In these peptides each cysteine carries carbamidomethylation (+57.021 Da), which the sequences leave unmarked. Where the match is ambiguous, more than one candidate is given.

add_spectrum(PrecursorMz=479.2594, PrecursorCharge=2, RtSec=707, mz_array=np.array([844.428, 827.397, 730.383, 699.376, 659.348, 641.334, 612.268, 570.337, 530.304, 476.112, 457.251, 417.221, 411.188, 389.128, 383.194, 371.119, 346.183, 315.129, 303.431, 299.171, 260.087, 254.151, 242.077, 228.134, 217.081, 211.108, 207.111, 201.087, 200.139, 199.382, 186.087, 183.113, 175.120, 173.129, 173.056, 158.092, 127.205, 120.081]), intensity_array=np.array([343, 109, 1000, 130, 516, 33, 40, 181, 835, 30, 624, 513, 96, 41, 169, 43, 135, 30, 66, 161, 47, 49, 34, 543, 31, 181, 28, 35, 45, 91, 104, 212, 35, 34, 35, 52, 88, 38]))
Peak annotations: [(175.120, "y1"), (346.183, "y3"), (417.221, "y4"), (530.304, "y5"), (659.348, "y6"), (730.383, "y7"), (844.428, "y8"), (228.134, "b2"), (299.171, "b3"), (158.092, "y1-NH3"), (641.334, "y6-H2O"), (827.397, "y8-NH3"), (211.108, "b2-NH3"), (411.188, "b4-NH3"), (200.139, "a2"), (186.087, "internal NA"), (201.087, "internal AE"), (315.129, "internal NAE")]
Sequence: LNAELANGR [tentative, 50%]; alternatively LNAEIANGR [tentative, 50%]
The sequence fits with Ile and with Leu.
Neutral mass: 956.504 Da
Further peaks fit a co-eluting peptide: DGSELPNAR (2+), giving b2 173.056, b3 260.087, b4 389.128, y4 457.251, y5 570.337, y6 699.376

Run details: Proteins were proteolysed with trypsin. Ions fragmented via HCD.